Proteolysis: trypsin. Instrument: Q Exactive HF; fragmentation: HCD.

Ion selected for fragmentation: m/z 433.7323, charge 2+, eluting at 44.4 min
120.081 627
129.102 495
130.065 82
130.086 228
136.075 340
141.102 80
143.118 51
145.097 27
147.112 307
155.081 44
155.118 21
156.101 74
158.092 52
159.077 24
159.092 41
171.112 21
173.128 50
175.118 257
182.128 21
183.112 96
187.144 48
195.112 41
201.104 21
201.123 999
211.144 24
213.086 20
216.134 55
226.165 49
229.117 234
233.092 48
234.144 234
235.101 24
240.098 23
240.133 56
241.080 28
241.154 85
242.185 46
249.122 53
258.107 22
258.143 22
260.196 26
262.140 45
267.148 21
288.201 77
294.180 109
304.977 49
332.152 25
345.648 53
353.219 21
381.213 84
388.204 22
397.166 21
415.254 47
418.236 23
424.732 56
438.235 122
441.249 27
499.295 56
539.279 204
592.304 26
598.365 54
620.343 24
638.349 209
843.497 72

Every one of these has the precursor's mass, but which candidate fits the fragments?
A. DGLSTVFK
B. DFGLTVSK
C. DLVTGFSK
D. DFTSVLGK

C.

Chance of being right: 0.99
Assigned peaks:
ion	m/z
y1	147.112
y2	234.144
y3	381.213
y4	438.235
y5	539.279
y6	638.349
b2	229.117
y1-H2O	129.102
y1-NH3	130.086
y2-H2O	216.134
y6-H2O	620.343
a2	201.123
parent-H2O++	424.732
TG internal	159.077
VTG-H2O internal	240.133
VTG internal	258.143
imm F	120.081